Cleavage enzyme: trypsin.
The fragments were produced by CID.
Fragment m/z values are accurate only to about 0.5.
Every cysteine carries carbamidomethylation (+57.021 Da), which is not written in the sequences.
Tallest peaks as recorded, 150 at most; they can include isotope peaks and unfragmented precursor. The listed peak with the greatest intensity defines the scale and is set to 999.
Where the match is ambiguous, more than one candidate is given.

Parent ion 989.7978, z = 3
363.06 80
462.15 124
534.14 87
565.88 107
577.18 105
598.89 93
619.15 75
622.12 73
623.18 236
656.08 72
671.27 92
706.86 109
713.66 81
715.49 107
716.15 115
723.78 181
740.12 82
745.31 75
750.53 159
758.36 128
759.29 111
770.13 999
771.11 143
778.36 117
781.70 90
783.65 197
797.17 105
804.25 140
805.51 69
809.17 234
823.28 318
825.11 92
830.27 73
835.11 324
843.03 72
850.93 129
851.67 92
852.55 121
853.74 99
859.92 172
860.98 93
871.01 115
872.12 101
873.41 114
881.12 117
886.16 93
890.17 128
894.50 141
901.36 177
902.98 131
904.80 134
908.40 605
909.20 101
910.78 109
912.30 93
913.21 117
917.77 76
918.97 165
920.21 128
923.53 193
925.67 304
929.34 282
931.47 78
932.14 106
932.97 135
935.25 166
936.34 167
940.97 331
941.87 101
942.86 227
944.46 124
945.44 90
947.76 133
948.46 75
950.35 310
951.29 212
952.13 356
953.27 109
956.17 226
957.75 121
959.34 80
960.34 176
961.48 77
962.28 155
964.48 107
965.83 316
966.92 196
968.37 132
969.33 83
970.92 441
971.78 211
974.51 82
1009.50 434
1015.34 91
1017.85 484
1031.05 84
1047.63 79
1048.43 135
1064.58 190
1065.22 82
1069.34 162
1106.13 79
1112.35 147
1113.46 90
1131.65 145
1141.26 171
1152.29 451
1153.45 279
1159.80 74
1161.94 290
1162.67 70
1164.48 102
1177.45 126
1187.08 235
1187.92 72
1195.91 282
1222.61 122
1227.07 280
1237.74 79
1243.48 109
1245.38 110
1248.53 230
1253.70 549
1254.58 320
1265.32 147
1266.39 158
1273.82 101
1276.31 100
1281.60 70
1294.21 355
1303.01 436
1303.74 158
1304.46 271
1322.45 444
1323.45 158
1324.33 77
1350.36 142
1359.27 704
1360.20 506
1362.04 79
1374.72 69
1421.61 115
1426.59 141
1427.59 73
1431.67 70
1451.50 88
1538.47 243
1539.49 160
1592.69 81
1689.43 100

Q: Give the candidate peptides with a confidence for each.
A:
#1 HIHQELDKELGESEGLSDDEETISTR	firm, 99%

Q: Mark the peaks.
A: y14(2+) 770.13, y24(2+) 1359.27, b16(2+) 908.40, y10 1152.29, y12 1322.45, b23(2+) 1303.01, b18(2+) 1009.50, b17(2+) 952.13, b23-H2O(2+) 1294.21, y7 835.11, b14(2+) 823.28, y8 950.35, y21(2+) 1161.94, b21(2+) 1195.91, y10 13C 1153.45, y12-H2O 1304.46, y14 1538.47, y8 13C 951.29, y14 13C 1539.49, y12 13C 1323.45, y11 1265.32, b9-H2O 1112.35, b20(2+) 1131.65, b6 758.36, b7 873.41, b10 1243.48, b9(2+) 565.88, b12(2+) 715.49, y5 577.18, b15(2+) 851.67, b9-H2O 13C 1113.46, y13 1451.50, y9 1065.22, y3 363.06, b10(2+) 622.12, y23-H2O(2+) 1281.60